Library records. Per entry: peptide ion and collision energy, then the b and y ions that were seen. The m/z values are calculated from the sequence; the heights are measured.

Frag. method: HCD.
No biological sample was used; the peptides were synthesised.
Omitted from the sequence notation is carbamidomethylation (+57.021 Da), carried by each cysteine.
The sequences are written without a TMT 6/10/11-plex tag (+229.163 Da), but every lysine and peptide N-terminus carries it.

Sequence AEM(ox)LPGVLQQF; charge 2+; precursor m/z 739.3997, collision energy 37
166.086[15][y1] 294.145[8][y2] 301.207[5][b1] 422.203[1][y3] 430.250[14][b2] 577.285[47][b3]
690.369[100][b4] 691.377[19][y6] 787.422[2][b5] 788.430[3][y7] 844.444[56][b6] 943.512[70][b7]
1056.596[23][b8] 1184.655[8][b9]

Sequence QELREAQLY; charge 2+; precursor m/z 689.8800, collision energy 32
182.081[20][y1] 295.165[17][y2] 358.229[22][b1] 378.732[18][b4 2+] 443.253[20][b5 2+] 478.772[17][b6 2+]
487.271[61][b2] 542.801[100][b7 2+] 599.343[49][b8 2+] 600.355[38][b3] 756.457[2][b4] 779.405[7][y6]
885.499[2][b5] 892.489[51][y7] 956.536[14][b6] 1021.531[28][y8] 1084.595[22][b7] 1197.679[3][b8]

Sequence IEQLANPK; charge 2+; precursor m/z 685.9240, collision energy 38
343.254[26][b1] 376.276[18][y1] 472.297[31][b2] 473.328[100][y2] 587.371[22][y3] 600.355[42][b3]
658.409[21][y4] 713.440[27][b4] 771.493[11][y5] 784.477[30][b5] 898.520[33][b6] 1028.594[11][y7]

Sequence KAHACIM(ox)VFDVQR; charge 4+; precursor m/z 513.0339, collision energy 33
175.119[15][y1] 265.846[3][b3 3+] 289.525[3][b4 3+] 294.218[3][b1 2+] 303.178[4][y2] 329.736[2][b2 2+]
332.674[2][y5 2+] 342.869[34][b5 3+] 380.564[15][b6 3+] 398.266[19][b3 2+] 402.246[25][y3] 429.575[27][b7 3+]
433.784[23][b4 2+] 513.800[100][b5 2+] 517.273[38][y4] 570.342[32][b6 2+] 643.859[23][b7 2+] 664.341[40][y5]
693.393[3][b8 2+] 763.410[21][y6] 910.445[3][y7]

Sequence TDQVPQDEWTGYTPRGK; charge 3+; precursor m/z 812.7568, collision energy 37
295.203[2][y3 2+] 331.218[18][b1] 343.729[10][y4 2+] 376.276[13][y1] 433.297[17][y2] 446.245[80][b2]
504.295[8][y7 2+] 554.819[7][y8 2+] 574.303[89][b3] 647.859[22][y9 2+] 673.372[100][b4] 686.451[9][y4]
712.380[45][y10 2+] 769.894[8][y11 2+] 787.499[5][y5] 833.923[5][y12 2+] 882.449[82][y13 2+] 898.483[5][b6]
931.984[10][y14 2+] 950.562[2][y6] 996.013[7][y15 2+] 1007.584[11][y7] 1013.510[14][b7] 1053.526[4][y16 2+]
1108.631[10][y8] 1142.553[18][b8] 1294.711[4][y9] 1423.753[4][y10] 1538.780[2][y11] 1763.891[5][y13]

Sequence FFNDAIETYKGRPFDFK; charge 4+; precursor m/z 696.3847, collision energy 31
319.689[1][y3 2+] 376.276[20][y1] 377.239[13][b1] 441.750[10][y5 2+] 519.800[2][y6 2+] 523.344[49][y2]
539.317[5][y9 3+] 548.311[7][y7 2+] 572.999[49][y10 3+] 616.014[12][y11 3+] 634.349[55][b12 3+] 638.371[11][y3]
653.708[13][y12 3+] 677.387[88][y13 3+] 715.723[6][b14 3+] 726.940[6][y8 2+] 753.377[53][b4] 753.744[12][y15 3+]
754.065[100][b15 3+] 802.767[20][y16 3+] 803.088[20][b16 3+] 808.472[14][y9 2+] 824.414[39][b5] 844.458[8][b10 2+]
858.995[20][y10 2+] 882.492[33][y5] 923.517[40][y11 2+] 937.498[17][b6] 1015.577[4][y13 2+] 1066.541[16][b7]
1130.594[5][b15 2+]

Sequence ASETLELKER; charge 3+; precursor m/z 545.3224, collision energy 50
175.119[100][y1] 301.207[43][b1] 304.162[13][y2] 387.755[7][y4 2+] 388.239[50][b2] 508.819[3][y6 2+]
517.282[99][b3] 559.343[2][y7 2+] 618.330[71][b4] 661.419[3][y3] 730.424[4][b9 2+] 731.414[31][b5]
774.503[7][y4] 860.456[30][b6] 903.546[6][y5] 973.540[3][b7] 1016.630[6][y6] 1117.678[5][y7]

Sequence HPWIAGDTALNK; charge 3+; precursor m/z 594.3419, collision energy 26
302.205[10][y3 2+] 325.684[33][b3 2+] 337.724[3][y4 2+] 367.229[22][b1] 376.276[31][y1] 382.226[30][b4 2+]
388.247[3][y5 2+] 417.745[30][b5 2+] 446.256[11][b6 2+] 490.319[100][y2] 503.769[43][b7 2+] 554.293[62][b8 2+]
589.811[42][b9 2+] 603.403[82][y3] 646.353[11][b10 2+] 650.361[17][b3] 674.440[33][y4] 703.375[3][b11 2+]
707.898[3][y11 2+] 763.445[15][b4] 775.488[11][y5] 834.482[11][b5] 891.504[7][b6] 947.536[20][y7]
1006.531[9][b7] 1018.573[18][y8] 1107.578[4][b8] 1178.616[8][b9]

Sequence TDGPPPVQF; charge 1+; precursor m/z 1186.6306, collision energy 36
294.145[4][y2] 331.218[15][b1] 446.245[100][b2] 490.266[9][y4] 503.266[72][b3] 587.319[54][y5]
600.319[78][b4] 684.372[15][y6] 697.372[22][b5] 794.425[6][b6] 893.493[12][b7] 1021.552[9][b8]

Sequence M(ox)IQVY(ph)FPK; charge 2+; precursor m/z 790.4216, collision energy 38
376.276[18][y1] 377.206[31][b1] 473.328[100][y2] 490.290[11][b2] 618.348[12][b3] 620.397[26][y3]
717.417[7][b4] 863.427[19][y4] 960.446[3][b5] 962.495[13][y5] 1107.515[3][b6] 1203.638[7][y7]

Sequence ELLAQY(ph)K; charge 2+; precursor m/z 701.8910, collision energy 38
359.213[100][b1] 376.276[33][y1] 409.704[3][y4 2+] 472.297[90][b2] 585.381[76][b3] 619.305[29][y2]
656.418[42][b4] 747.364[9][y3] 784.477[25][b5] 818.401[62][y4] 931.485[28][y5] 1027.506[11][b6]
1044.569[22][y6]

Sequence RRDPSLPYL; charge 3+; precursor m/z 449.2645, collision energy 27
132.102[31][y1] 271.690[2][b2 2+] 295.165[4][y2] 329.203[17][b3 2+] 386.271[2][b1] 392.218[11][y3]
421.246[8][b5 2+] 477.788[83][b6 2+] 505.302[1][y4] 526.314[10][b7 2+] 607.846[100][b8 2+] 657.399[4][b3]
689.387[3][y6]